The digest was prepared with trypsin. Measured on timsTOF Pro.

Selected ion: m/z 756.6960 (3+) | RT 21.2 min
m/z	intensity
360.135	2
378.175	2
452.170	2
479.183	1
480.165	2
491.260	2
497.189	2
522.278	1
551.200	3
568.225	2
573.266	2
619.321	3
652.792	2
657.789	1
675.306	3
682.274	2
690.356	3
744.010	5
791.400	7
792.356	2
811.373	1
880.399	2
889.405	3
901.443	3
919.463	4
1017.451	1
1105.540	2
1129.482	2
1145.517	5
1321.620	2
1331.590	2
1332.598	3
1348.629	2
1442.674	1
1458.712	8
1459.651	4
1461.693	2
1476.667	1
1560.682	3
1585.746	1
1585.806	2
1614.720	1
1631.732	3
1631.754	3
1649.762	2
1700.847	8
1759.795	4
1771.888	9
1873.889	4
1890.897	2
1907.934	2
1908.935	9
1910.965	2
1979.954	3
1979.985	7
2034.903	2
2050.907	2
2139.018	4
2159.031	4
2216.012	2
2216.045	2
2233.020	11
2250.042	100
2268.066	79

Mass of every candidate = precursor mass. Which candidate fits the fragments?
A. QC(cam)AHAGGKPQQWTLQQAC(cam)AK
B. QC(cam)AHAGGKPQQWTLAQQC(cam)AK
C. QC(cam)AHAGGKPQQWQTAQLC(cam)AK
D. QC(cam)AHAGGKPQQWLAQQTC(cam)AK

C, sequence QC(cam)AHAGGKPQQWQTAQLC(cam)AK. Compare the matched b and y ions: 15 for A, 15 for B, 21 for C and 15 for D.

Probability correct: 0.99
Fragment annotation: b3 360.135; y3 378.175; b4-H2O 479.183; b4-NH3 480.165; y4 491.260; b4 497.189; b5-NH3 551.200; b5 568.225; b11-H2O(2+) 573.266; y5 619.321; b12(2+) 675.306; b7 682.274; y6 690.356; y7 791.400; b8-H2O 792.356; b16-H2O(2+) 880.399; b16(2+) 889.405; y8-H2O 901.443; y8 919.463; b10-H2O 1017.451; y9 1105.540; b11-H2O 1145.517; b12-H2O 1331.590; b12-NH3 1332.598; y12 1458.712; b13-H2O 1459.651; b14-H2O 1560.682; b15-H2O 1631.754; b15 1649.762; y15 1700.847; b16-H2O 1759.795; y16 1771.888; b17-NH3 1873.889; b17 1890.897; y17 1908.935; y18 1979.985; b18 2050.907; prec 2268.066